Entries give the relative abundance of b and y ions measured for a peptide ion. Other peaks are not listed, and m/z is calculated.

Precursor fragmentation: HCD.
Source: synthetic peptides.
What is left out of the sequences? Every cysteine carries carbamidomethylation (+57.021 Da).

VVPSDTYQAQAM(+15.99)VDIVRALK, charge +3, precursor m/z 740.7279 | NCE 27
147.113 10 y(1)
199.144 21 b(2)
331.234 2 y(3)
350.247 2 y(6)^2
487.335 4 y(4)
566.331 4 y(10)^2
586.404 4 y(5)
630.361 6 y(11)^2
665.879 8 y(12)^2
699.488 6 y(6)
729.909 12 y(13)^2
811.440 12 y(14)^2
814.515 10 y(7)
861.964 10 y(15)^2
913.583 6 y(8)
919.477 21 y(16)^2
945.475 6 b(17)^2
961.463 2 b(9)
962.993 31 y(17)^2
1011.520 100 y(18)^2
1037.536 4 b(19)^2
1060.618 6 y(9)
1131.655 4 y(10)
1259.714 4 y(11)
1330.751 2 y(12)

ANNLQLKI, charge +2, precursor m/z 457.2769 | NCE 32
132.102 66 y(1)
186.087 89 b(2)
260.197 100 y(2)
300.130 33 b(3)
373.281 48 y(3)
391.730 10 b(7)^2
413.214 17 b(4)
501.340 36 y(4)
541.273 6 b(5)
614.424 31 y(5)
728.466 62 y(6)
782.452 15 b(7)
842.509 34 y(7)

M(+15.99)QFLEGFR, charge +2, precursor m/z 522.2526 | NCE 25
175.119 7 y(1)
276.101 53 b(2)
322.187 3 y(2)
379.209 40 y(3)
384.706 2 y(6)^2
423.170 35 b(3)
508.251 51 y(4)
536.254 7 b(4)
621.336 59 y(5)
665.296 6 b(5)
768.404 100 y(6)
896.462 10 y(7)

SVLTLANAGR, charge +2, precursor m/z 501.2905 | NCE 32
175.119 6 y(1)
187.108 84 b(2)
232.140 5 y(2)
300.192 15 b(3)
301.174 3 y(6)^2
303.178 6 y(3)
351.698 2 y(7)^2
401.239 9 b(4)
408.240 2 y(8)^2
417.220 27 y(4)
488.258 89 y(5)
601.342 77 y(6)
702.389 100 y(7)
815.473 70 y(8)

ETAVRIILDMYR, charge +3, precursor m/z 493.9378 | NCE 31
175.119 17 y(1)
231.098 4 b(2)
338.182 14 y(2)
462.255 2 y(7)^2
469.223 67 y(3)
540.305 45 y(8)^2
557.304 1 b(5)
584.250 93 y(4)
589.839 25 y(9)^2
625.358 84 y(10)^2
670.388 4 b(6)
675.882 18 y(11)^2
697.334 100 y(5)
783.472 3 b(7)
810.418 11 y(6)
923.502 5 y(7)

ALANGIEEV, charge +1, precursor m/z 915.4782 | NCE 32
118.086 27 y(1)
185.128 61 b(2)
247.129 12 y(2)
256.166 47 b(3)
370.208 16 b(4)
376.171 22 y(3)
427.230 100 b(5)
540.314 24 b(6)
660.320 10 y(6)
669.357 14 b(7)

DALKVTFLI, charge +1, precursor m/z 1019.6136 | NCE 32
187.071 23 b(2)
300.155 36 b(3)
428.250 18 b(4)
527.319 100 b(5)
628.366 35 b(6)
720.465 11 y(6)
775.435 21 b(7)
888.519 26 b(8)

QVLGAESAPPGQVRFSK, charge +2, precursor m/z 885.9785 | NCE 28
228.134 10 b(2)
341.218 8 b(3)
381.213 12 y(3)
469.277 4 b(5)
508.288 10 y(9)^2
537.314 4 y(4)
598.320 6 b(6)
685.352 4 b(7)
715.873 8 y(14)^2
756.389 10 b(8)
772.415 22 y(15)^2
821.949 4 y(16)^2
918.516 10 y(8)
1015.568 100 y(9)
1086.605 12 y(10)
1173.637 20 y(11)
1302.680 10 y(12)
1373.717 4 y(13)
1430.739 14 y(14)
1543.823 6 y(15)

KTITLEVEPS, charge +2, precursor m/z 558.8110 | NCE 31
106.050 3 y(1)
203.103 100 y(2)
343.234 2 b(3)
444.282 2 b(4)
557.366 5 b(5)
686.408 15 b(6)
785.477 13 b(7)
914.519 23 b(8)

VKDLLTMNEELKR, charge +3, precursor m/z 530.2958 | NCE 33
175.119 48 y(1)
208.653 4 y(3)^2
228.171 33 b(2)
273.174 2 y(4)^2
303.214 19 y(2)
335.710 3 b(6)^2
337.695 6 y(5)^2
343.198 26 b(3)
394.717 20 y(6)^2
416.298 33 y(3)
456.282 9 b(4)
458.252 2 b(8)^2
460.237 28 y(7)^2
510.761 74 y(8)^2
545.341 48 y(4)
567.303 65 y(9)^2
569.366 9 b(5)
623.845 31 y(10)^2
670.413 16 b(6)
674.383 44 y(5)
681.358 100 y(11)^2
745.406 44 y(12)^2
788.426 85 y(6)
801.454 4 b(7)
915.497 2 b(8)
919.467 52 y(7)
1020.514 80 y(8)
1044.539 1 b(9)
1133.598 19 y(9)
1246.682 2 y(10)
1361.709 2 y(11)

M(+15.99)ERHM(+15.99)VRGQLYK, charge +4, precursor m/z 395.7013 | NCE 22
285.626 33 b(4)^2
432.259 33 y(7)^2
435.240 100 y(10)^3
478.254 67 y(11)^3
505.776 67 y(8)^2
635.811 67 b(10)^2

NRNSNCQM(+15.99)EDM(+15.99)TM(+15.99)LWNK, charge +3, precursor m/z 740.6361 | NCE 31
147.113 48 y(1)
261.156 93 y(2)
271.151 11 b(2)
293.638 13 b(5)^2
373.654 32 b(6)^2
385.194 13 b(3)
437.683 8 b(7)^2
447.235 74 y(3)
472.226 23 b(4)
511.201 15 b(8)^2
560.319 39 y(4)
586.269 100 b(5)
707.354 9 y(5)
746.300 55 b(6)
808.402 29 y(6)
874.358 68 b(7)
955.438 16 y(7)
1021.394 11 b(8)
1070.464 44 y(8)
1199.507 30 y(9)
1346.542 9 y(10)

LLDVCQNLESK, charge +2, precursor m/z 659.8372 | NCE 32
147.113 7 y(1)
227.175 51 b(2)
234.145 32 y(2)
342.202 77 b(3)
363.187 14 y(3)
439.705 10 y(7)^2
441.271 4 b(4)
476.271 14 y(4)
489.240 4 y(8)^2
590.314 23 y(5)
603.295 2 y(10)^2
718.373 21 y(6)
729.360 1 b(6)
878.404 73 y(7)
977.472 34 y(8)
1092.499 100 y(9)
1205.583 12 y(10)